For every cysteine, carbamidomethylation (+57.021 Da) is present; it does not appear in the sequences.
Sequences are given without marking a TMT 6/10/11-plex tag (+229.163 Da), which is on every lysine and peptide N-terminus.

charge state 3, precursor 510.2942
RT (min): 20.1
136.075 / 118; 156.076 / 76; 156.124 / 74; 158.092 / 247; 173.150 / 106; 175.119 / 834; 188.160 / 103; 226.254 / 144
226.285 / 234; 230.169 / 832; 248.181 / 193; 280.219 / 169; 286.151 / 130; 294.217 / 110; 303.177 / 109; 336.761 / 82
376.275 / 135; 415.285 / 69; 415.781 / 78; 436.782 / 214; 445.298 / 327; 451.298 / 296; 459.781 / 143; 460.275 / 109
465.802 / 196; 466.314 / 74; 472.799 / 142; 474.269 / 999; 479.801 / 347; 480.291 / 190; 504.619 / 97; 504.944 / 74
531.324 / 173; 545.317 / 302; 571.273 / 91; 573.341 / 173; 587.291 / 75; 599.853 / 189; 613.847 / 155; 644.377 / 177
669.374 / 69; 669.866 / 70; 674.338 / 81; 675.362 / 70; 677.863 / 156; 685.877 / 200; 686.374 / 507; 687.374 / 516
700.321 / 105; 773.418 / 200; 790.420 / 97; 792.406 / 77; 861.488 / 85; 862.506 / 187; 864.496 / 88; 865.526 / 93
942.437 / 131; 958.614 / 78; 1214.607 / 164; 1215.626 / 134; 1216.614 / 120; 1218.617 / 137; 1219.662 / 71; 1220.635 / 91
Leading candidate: KLEEMHQR
ID confidence: almost certain
Theoretical neutral mass: 1527.8597 Da | Error: +0.7 ppm | Cleavages seen: 6 of 7 | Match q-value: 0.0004 | Protein: Sodium channel and clathrin linker 1 (SCLT1, Q96NL6) | Location: 445-452 | Precursor neutral mass: 1527.861 Da | Residues the ladder does not order: L2-E3
Interpreted peaks: y1 175.119, y2 303.177, y4 571.273, y5 700.321, y7 942.437, b1^2+ 294.217, b3^2+ 415.285, b4 958.614, b4^2+ 479.801, b5^2+ 545.317, b6^2+ 613.847, y1-17 158.092, y2-17 286.151, b7-17^2+ 669.374, precursor-17^3+ 504.619, intact tag 230.169

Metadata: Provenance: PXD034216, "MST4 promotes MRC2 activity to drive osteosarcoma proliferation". Material from Homo sapiens was analysed. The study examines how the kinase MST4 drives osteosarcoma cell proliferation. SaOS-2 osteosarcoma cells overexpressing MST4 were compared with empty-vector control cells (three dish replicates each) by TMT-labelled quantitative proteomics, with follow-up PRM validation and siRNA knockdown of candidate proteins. Sample conditions: strain: SaOS-2; material: osteosarcoma cells; tmt mix: MST4 overexpression and empty vector control, three replicates each. The sample was digested using trypsin. How were the spectra acquired? On Orbitrap Fusion, using HCD.